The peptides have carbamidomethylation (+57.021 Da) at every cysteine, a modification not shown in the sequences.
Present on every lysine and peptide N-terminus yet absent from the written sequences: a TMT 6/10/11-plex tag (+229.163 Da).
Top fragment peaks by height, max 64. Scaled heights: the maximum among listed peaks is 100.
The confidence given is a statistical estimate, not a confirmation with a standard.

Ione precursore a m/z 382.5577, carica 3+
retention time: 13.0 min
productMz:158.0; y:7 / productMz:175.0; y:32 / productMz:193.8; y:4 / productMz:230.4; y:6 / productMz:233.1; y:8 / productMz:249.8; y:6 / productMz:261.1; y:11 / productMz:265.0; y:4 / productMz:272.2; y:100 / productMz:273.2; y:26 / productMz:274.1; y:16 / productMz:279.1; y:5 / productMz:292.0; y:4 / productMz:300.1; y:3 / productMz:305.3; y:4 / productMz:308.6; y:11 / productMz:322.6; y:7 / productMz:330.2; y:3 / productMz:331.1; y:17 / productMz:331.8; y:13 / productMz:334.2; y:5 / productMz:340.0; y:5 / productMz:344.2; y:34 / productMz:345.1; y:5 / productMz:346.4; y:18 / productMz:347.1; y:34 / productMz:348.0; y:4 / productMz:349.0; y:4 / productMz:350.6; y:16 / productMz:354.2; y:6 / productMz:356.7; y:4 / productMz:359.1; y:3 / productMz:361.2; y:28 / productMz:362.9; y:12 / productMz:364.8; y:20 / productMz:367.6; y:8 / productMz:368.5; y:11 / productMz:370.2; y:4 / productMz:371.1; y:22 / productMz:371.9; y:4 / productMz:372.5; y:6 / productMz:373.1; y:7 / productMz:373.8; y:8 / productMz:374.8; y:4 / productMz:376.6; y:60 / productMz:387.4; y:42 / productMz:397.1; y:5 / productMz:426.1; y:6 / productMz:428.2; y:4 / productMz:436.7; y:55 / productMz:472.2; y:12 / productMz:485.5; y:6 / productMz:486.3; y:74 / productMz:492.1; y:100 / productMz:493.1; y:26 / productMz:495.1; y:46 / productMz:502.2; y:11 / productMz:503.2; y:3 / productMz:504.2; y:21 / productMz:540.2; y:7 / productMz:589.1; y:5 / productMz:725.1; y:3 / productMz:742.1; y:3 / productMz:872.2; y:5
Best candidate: RGNSDIVR
Certainty: 0.99
Elemental formula: C44[13C]4H85N16[15N]O15
Calculated mass: 1144.6516 Da
Share of listed intensity explained: 29%
Backbone bonds with an ion: 4 of 7
Protein match: M-phase phosphoprotein 8 (Mphosph8, Q3TYA6)
Position in protein: 675-682
Species: Mus musculus
Residues whose order the peaks leave open: R1-S4
Ions assigned: 175.0 = y1; 370.2 = y3-NH3; 371.1 = b5-H2O^2; 376.6 = precursor-H2O^3; 387.4 = y3; 436.7 = b6^2; 486.3 = b7^2; 502.2 = y4; 503.2 = y4 13C

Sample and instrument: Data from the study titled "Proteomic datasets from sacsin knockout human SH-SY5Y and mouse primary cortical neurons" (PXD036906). The material is from Mus musculus. The digest was prepared with trypsin. The fragmentation method was CID. Fragments were measured at unit resolution, so match them within 0.5 m/z.